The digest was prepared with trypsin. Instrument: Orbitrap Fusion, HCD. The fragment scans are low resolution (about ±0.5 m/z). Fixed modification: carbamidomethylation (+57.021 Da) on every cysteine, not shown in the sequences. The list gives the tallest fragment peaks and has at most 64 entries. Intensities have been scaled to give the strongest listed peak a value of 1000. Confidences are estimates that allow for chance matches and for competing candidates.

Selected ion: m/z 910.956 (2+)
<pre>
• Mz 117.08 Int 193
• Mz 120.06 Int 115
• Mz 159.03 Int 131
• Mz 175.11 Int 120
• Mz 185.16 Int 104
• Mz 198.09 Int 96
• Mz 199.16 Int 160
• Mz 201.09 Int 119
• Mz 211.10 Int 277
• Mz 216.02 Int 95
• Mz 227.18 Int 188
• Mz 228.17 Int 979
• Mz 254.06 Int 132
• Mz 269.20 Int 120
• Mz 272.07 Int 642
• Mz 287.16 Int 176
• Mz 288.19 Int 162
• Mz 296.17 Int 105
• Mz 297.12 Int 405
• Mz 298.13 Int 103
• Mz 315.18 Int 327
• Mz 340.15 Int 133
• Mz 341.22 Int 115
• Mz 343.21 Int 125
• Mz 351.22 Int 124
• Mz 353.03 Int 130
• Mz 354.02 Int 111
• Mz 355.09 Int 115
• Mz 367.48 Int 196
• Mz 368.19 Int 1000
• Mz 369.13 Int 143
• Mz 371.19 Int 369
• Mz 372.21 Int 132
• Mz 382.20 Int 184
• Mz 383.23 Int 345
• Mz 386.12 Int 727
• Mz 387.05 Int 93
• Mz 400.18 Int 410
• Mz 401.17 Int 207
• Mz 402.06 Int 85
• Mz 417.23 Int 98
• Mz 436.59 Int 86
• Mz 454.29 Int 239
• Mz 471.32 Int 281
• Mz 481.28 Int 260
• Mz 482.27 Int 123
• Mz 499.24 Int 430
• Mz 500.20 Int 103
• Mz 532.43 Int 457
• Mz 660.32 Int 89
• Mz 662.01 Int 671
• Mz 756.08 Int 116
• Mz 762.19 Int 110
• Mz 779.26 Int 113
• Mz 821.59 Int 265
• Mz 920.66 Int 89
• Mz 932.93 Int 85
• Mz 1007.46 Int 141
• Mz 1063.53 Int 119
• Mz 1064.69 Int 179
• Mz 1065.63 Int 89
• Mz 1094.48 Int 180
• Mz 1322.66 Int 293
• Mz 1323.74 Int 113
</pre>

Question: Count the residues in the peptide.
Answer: It contains 16 residues.

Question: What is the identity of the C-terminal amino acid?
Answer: It is arginine (R).

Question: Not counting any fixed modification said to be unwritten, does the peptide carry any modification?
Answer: No, none to report.

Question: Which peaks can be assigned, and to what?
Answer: y1 (175.11) | y4 (532.43) | y6 (821.59) | y7 (920.66) | y8 (1007.46) | y9 (1094.48) | y11 (1322.66) | y11^2 (662.01) | b2 (228.17) | b3 (315.18) | b4 (386.12) | b5 (499.24) | y3-H2O (417.23) | b2-NH3 (211.10) | b3-H2O (297.12) | b4-H2O (368.19) | b5-H2O (481.28) | a3 (287.16) | a5 (471.32) | imm F (120.06) | b4 iso1 (387.05) | b5 iso1 (500.20) | y11 iso1 (1323.74)

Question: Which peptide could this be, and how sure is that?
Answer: VQSAIPMSSVCEPFIR - 0.99